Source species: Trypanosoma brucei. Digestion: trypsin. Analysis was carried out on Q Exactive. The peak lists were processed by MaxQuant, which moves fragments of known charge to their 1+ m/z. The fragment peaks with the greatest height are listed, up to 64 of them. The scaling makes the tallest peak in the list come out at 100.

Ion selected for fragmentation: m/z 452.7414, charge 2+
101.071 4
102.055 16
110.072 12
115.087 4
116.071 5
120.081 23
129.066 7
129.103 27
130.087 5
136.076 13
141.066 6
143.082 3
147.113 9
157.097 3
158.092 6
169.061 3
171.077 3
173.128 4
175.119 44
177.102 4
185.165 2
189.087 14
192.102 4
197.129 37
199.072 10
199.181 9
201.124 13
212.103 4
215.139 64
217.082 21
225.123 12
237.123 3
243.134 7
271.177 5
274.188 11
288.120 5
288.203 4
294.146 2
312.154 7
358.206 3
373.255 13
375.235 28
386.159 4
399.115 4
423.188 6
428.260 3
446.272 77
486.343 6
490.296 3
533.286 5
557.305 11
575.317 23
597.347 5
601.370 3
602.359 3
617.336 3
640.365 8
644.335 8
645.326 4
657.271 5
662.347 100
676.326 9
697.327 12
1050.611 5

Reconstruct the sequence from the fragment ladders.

The precursor appears at m/z 452.7414 with charge 2+; its neutral mass is 903.468 Da.

y ladder (C-terminus first), start = water + proton (19.018):
y1 175.119: +156.101 = R
y2 288.203: +113.084 = L/I
y3 375.235: +87.032 = S
y4 446.272: +71.037 = A
y5 575.317: +129.045 = E
y6 662.347: +87.030 = S
Taking the last y ion from MH+ leaves 242.13 = a gap that may be E + L/I, or K + N (this step gives no order)

Putting the steps together: <242.13>SEASLR. This is not a full sequence. L = Leu or Ile.

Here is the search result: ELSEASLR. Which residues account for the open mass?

The gap of 242.13 is EL, calculated 242.127.
Its calculated mass is 903.466 Da, and the precursor gives 903.468.

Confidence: 0.99
Labelled peaks: 102.055 a1 | 158.092 y1-NH3 | 173.128 internal LS-CO | 175.119 y1 | 189.087 internal SE-CO | 199.072 internal SE-H2O | 201.124 internal LS | 215.139 a2 | 217.082 internal SE | 225.123 b2-H2O | 243.134 b2 | 271.177 y2-NH3 | 288.120 internal SEA | 288.203 y2 | 312.154 b3-H2O | 358.206 y3-NH3 | 375.235 y3 | 428.260 y4-H2O | 446.272 y4 | 557.305 y5-H2O | 575.317 y5 | 644.335 y6-H2O | 645.326 y6-NH3 | 662.347 y6